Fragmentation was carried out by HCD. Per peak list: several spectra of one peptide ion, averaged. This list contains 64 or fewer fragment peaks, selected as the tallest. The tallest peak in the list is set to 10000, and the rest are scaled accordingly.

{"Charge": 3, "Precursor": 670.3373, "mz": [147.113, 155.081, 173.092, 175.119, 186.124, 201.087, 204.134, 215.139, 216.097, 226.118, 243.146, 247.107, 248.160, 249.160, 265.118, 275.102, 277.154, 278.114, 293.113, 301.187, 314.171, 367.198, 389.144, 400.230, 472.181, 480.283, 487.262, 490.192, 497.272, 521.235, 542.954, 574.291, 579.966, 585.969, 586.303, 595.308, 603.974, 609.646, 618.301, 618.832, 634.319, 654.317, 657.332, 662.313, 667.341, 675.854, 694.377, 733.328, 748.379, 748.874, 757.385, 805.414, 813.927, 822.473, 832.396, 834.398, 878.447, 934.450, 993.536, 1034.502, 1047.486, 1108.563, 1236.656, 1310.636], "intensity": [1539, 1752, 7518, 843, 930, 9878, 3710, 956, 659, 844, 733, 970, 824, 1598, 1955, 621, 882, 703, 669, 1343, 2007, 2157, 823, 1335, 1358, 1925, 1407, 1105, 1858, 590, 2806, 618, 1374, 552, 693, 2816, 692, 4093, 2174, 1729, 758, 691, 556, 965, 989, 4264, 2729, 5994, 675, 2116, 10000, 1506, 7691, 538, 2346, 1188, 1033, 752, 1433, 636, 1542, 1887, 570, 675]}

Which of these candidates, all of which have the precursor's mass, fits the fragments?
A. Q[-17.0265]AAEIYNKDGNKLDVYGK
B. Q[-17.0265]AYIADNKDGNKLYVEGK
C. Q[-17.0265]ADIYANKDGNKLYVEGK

A, namely Q[-17.0265]AAEIYNKDGNKLDVYGK. Counting the matched b and y ions gives 14 for A, 3 for B and 3 for C.

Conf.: 0.99
Peak annotations:
147.113 y1+
155.081 a2+
186.124 y2-H2O+
204.134 y2+
226.118 a3+
314.171 int(AEI)
367.198 y3+
497.272 y9++
521.235 int(YNKD)
585.969 y15+++
586.303 y15+++ isotope
609.646 y16+++
618.832 y11++
667.341 y12-NH3++
675.854 y12++
694.377 y6+
748.379 y13-H2O++
748.874 y13-NH3++
757.385 y13++
813.927 y14++
822.473 y7+
878.447 y15++
993.536 y9+
1108.563 y10+
1236.656 y11+